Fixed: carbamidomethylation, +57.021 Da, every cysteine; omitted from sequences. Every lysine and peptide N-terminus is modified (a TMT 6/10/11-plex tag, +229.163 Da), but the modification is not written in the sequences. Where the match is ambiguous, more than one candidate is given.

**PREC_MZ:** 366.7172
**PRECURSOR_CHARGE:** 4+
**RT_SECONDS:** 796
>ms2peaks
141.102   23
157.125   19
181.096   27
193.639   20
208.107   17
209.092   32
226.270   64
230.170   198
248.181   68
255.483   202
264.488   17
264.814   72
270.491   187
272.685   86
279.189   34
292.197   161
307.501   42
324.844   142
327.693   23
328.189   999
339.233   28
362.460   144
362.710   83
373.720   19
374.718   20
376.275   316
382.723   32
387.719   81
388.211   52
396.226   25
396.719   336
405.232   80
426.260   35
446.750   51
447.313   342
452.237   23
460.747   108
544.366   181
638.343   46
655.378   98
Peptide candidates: {"RGPDHQPAK": "firm"}
Mods: only the fixed ones | Monoisotopic mass: 1462.8410 Da | Mass error: -0.9 ppm | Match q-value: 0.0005 | Protein: Zinc finger CCCH-type antiviral protein 1 (ZC3HAV1, Q7Z2W4) | Neutral mass: 1462.840 Da
Peak identities:
b4²⁺ 328.189
y2 447.313
b5²⁺ 396.719
y1 376.275
intact tag 230.170
y3 544.366
precursor-NH3⁴⁺ 362.460
b6²⁺ 460.747
b4 655.378
y3²⁺ 272.685
precursor-NH3⁴⁺ 13C 362.710
b5-H2O²⁺ 387.719
b5³⁺ 264.814
b4-NH3 638.343
b6³⁺ 307.501
b2-NH3 426.260
b6-NH3²⁺ 452.237
b1²⁺ 193.639

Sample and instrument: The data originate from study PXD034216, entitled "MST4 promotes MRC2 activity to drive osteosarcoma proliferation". Organism of origin: Homo sapiens. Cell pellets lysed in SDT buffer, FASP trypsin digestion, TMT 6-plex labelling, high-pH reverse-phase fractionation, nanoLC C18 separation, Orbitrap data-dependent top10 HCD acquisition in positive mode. Sample details: strain: SaOS-2; material: osteosarcoma cells; tmt mix: MST4 overexpression and empty vector control, three replicates each. Peptides were produced with trypsin as the protease. These are HCD spectra acquired on Orbitrap Fusion.